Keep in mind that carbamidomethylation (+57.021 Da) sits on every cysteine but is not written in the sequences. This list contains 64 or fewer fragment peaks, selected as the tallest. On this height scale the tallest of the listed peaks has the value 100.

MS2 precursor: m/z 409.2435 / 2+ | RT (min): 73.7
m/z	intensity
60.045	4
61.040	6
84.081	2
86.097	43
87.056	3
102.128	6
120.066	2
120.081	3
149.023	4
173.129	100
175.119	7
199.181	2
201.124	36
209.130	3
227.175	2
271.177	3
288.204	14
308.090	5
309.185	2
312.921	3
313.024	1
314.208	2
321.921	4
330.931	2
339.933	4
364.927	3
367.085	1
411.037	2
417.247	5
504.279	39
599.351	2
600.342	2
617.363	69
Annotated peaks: y1 (175.119); y2 (288.204); y3 (417.247); y4 (504.279); y5 (617.363); y5 2+ (309.185); b2 (201.124); b3 (314.208); y2-NH3 (271.177); y5-H2O (599.351); y5-NH3 (600.342); a1 (60.045); a2 (173.129); int LL-CO (199.181); int LL (227.175); immonium L/I (86.097)
What it could be:
* SLLSELR: long shot, 25%
* SILSEIR: long shot, 25%
* SILSELR: long shot, 25%
* LSLSELR: long shot, 20%

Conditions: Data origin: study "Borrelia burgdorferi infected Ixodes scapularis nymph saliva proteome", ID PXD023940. Recorded for this sample: organism: Ixodes scapularis; material: saliva. Digestion of the proteins employed trypsin. Acquired on Q Exactive.